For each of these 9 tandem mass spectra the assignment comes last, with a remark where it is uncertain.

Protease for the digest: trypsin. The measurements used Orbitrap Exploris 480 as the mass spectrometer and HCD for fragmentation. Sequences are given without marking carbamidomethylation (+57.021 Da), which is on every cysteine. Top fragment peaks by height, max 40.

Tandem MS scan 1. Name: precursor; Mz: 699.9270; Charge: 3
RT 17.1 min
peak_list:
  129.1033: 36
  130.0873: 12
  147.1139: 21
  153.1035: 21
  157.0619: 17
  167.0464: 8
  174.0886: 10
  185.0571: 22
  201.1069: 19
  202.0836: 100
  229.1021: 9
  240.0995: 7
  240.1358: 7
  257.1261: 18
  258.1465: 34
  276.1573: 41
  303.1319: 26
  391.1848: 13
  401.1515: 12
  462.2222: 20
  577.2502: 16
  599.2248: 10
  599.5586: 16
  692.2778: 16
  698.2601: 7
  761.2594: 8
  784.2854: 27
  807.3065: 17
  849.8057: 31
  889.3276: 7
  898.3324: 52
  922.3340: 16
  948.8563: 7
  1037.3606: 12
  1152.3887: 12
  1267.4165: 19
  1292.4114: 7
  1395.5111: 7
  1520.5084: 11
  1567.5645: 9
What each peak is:
147.1139: y1 +K
276.1573: y2 +E
391.1848: y3 +D
462.2222: y4 +A
577.2502: y5 +D
692.2778: y6 +D
807.3065: y7 +D
922.3340: y8 +D
1037.3606: y9 +D
1152.3887: y10 +D
1267.4165: y11 +D
1395.5111: y12 +K
698.2601: y12^2
1567.5645: y14 +GD
784.2854: y14^2
849.8057: y15^2 +M
898.3324: y16^2 +P
599.2248: y16^3
948.8563: y17^2 +T
202.0836: b2 +SN
303.1319: b3 +T
129.1033: y1-H2O
130.0873: y1-NH3
258.1465: y2-H2O
889.3276: y16-H2O^2
185.0571: b2-NH3
174.0886: a2
201.1069: internal PM-CO
229.1021: internal PM
401.1515: internal PMGD
599.5586: y16^3 iso1
Best candidate: SNTPMGDKDDDDDDDADEK (prob. 99%)
Mods: none
Backbone bonds with an ion: 16 of 18

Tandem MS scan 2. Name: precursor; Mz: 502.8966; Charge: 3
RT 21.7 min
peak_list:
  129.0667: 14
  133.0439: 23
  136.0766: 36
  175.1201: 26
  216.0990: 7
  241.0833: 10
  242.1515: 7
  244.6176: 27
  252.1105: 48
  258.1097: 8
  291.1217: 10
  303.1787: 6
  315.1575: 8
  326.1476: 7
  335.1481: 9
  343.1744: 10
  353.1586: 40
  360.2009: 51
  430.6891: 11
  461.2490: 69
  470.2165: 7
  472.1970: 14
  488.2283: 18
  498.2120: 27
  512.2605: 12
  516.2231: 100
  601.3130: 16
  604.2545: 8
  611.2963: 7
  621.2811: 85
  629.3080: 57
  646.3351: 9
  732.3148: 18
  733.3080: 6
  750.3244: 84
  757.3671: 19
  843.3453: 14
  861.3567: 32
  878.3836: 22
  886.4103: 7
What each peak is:
175.1201: y1 +R
303.1787: y2 +Q
360.2009: y3 +G
461.2490: y4 +T
621.2811: y5 +C
750.3244: y6 +E
878.3836: y7 +Q
252.1105: b2 +HN
353.1586: b3 +T
516.2231: b4 +Y
629.3080: b5 +L
315.1575: b5^2
757.3671: b6 +Q
886.4103: b7 +E
343.1744: y3-NH3
604.2545: y5-NH3
732.3148: y6-H2O
861.3567: y7-NH3
430.6891: y7-H2O^2
335.1481: b3-H2O
498.2120: b4-H2O
611.2963: b5-H2O
488.2283: a4
601.3130: a5
216.0990: internal NT
242.1515: internal LQ
258.1097: internal QE
133.0439: imm. C(cam)
136.0766: imm. Y
Best candidate: HNTYLQECTGQR (prob. 99%)
Mods: only the fixed ones
Backbone bonds with an ion: 10 of 11

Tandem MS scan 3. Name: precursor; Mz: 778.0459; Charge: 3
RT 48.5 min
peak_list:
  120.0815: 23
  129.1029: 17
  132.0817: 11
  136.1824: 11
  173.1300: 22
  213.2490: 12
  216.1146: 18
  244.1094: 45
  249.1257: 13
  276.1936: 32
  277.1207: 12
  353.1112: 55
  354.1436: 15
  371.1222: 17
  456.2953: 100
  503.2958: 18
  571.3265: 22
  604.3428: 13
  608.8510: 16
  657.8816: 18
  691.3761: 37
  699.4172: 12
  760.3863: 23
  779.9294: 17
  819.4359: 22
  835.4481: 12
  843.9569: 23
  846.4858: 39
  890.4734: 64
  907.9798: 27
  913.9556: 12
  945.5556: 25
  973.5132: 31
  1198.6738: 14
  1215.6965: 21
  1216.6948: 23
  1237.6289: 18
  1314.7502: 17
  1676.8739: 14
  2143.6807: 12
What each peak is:
503.2958: y4
604.3428: y5 +T
691.3761: y6 +S
819.4359: y7 +Q
890.4734: y8 +A
1237.6289: y11 +SIM[Oxidation]
843.9569: y16^2
244.1094: b2 +GW
973.5132: y9-CH4SO
216.1146: a2
Best candidate: GWETDGPPAALSIM[Oxidation]AQSTSIQR (prob. 90%)
Mods: oxidation on M14
Backbone bonds with an ion: 8 of 21

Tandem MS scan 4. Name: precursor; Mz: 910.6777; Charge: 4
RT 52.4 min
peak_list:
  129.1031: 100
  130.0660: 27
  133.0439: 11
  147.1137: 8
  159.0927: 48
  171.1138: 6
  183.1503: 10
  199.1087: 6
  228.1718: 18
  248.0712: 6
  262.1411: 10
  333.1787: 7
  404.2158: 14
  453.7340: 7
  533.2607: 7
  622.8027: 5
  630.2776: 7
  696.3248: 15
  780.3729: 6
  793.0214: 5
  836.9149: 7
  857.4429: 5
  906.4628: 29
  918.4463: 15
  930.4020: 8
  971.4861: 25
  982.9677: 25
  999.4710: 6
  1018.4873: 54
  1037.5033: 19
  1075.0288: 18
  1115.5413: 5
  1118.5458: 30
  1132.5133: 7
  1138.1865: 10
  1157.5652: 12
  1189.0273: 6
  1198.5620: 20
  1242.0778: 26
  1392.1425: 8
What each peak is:
147.1137: y1 +K
262.1411: y2 +D
333.1787: y3 +A
404.2158: y4 +A
533.2607: y5 +E
696.3248: y6 +Y
906.4628: y8 +PI
453.7340: y8^2
1037.5033: y9 +M
780.3729: y13^2
836.9149: y14^2 +I
918.4463: y15^2 +Y
982.9677: y16^2 +E
1018.4873: y17^2 +A
1075.0288: y18^2 +L
1118.5458: y19^2 +S
1198.5620: y20^2 +C
1242.0778: y21^2 +S
1392.1425: y24^2 +GGW
1138.1865: y30^3
228.1718: b2 +KV
857.4429: b8
971.4861: b10 +GG
1157.5652: b11 +W
622.8027: b12^2 +S
129.1031: y1-H2O
171.1138: internal PT-CO
199.1087: internal PT
248.0712: internal SC
630.2776: internal PTSNTE
133.0439: imm. C(cam)
159.0927: imm. W
Best candidate: KVPTSNTEGGWSCSLAEYIRHNDMPIYEAADK (prob. 99%)
Mods: only the fixed ones
Backbone bonds with an ion: 20 of 31

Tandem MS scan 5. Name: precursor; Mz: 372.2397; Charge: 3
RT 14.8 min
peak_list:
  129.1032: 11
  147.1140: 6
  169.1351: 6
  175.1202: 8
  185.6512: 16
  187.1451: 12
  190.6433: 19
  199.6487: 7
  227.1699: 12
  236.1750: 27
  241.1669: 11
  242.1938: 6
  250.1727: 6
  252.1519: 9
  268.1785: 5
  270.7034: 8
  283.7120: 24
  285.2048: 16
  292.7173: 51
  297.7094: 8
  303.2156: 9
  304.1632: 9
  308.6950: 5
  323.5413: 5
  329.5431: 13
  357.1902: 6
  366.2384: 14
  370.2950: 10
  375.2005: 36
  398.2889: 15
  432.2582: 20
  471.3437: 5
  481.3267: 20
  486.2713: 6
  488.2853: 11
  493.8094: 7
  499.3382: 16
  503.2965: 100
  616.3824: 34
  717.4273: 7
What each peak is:
147.1140: y1 +K
303.2156: y2 +R
499.3382: y4 +PV
250.1727: y4^2
503.2965: b4
252.1519: b4^2
616.3824: b5 +L
308.6950: b5^2
129.1032: y1-H2O
285.2048: y2-H2O
481.3267: y4-H2O
486.2713: b4-NH3
366.2384: p-H2O^3
Best candidate: LFKNLPVRK (prob. 25%)

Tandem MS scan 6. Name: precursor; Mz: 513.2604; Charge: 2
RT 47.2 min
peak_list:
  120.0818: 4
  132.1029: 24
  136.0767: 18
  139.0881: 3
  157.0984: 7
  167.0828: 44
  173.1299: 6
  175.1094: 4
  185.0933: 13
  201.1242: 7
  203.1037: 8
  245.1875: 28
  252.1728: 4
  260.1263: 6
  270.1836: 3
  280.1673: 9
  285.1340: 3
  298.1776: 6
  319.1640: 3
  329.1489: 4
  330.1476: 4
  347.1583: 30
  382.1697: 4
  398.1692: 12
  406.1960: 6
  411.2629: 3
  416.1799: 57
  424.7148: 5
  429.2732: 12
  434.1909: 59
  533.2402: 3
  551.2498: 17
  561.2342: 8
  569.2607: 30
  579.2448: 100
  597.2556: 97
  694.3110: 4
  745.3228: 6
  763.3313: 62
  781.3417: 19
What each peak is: none
Best candidate: no reliable match

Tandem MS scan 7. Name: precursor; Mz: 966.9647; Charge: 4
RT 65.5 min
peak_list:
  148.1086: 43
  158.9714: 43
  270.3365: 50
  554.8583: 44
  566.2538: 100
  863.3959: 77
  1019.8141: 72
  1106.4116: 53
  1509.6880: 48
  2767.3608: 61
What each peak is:
1509.6880: y12
863.3959: y14^2 +TD
566.2538: b5
Best candidate: GHWANPDLASSLQYEMLLLTDSISKEDSCWELR (prob. 60%)

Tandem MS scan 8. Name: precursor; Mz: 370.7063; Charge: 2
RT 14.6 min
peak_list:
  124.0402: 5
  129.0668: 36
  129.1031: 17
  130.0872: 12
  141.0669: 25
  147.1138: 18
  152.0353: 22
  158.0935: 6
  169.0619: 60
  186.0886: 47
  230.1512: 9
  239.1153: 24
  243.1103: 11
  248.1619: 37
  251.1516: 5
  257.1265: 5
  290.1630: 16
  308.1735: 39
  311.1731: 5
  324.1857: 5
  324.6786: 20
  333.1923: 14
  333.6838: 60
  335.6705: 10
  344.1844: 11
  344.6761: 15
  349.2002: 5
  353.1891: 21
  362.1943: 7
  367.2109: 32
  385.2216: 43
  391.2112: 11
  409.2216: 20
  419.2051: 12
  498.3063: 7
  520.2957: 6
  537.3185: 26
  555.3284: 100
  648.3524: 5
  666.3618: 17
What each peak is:
147.1138: y1 +K
248.1619: y2 +T
385.2216: y3 +H
555.3284: y5 +VA
186.0886: b2 +AN
129.1031: y1-H2O
130.0872: y1-NH3
230.1512: y2-H2O
367.2109: y3-H2O
537.3185: y5-H2O
169.0619: b2-NH3
158.0935: a2
362.1943: p-NH3^2
239.1153: internal HT
308.1735: internal VAH
409.2216: internal VAHT
Best candidate: ANVAHTK (prob. 60%)

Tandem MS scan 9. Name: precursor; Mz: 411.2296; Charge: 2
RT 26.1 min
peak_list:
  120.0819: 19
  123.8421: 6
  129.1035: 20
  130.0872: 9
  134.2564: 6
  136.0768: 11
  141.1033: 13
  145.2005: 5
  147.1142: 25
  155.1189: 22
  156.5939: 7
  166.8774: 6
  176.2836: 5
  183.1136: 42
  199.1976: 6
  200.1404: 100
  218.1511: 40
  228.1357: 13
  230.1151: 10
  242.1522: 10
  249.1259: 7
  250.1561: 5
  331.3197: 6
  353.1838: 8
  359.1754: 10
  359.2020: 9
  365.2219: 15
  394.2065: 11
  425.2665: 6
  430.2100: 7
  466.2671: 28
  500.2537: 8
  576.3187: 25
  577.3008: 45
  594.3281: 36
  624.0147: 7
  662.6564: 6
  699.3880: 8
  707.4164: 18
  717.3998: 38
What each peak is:
147.1142: y1 +K
218.1511: y2 +A
365.2219: y3 +F
466.2671: y4 +T
594.3281: y5 +Q
707.4164: y6 +L
228.1357: b2 +NL
129.1035: y1-H2O
130.0872: y1-NH3
576.3187: y5-H2O
577.3008: y5-NH3
200.1404: a2
230.1151: internal QT
242.1522: internal LQ
249.1259: internal TF
120.0819: imm. F
Best candidate: NLQTFAK (prob. 98%)
Mods: none
Backbone bonds with an ion: 6 of 6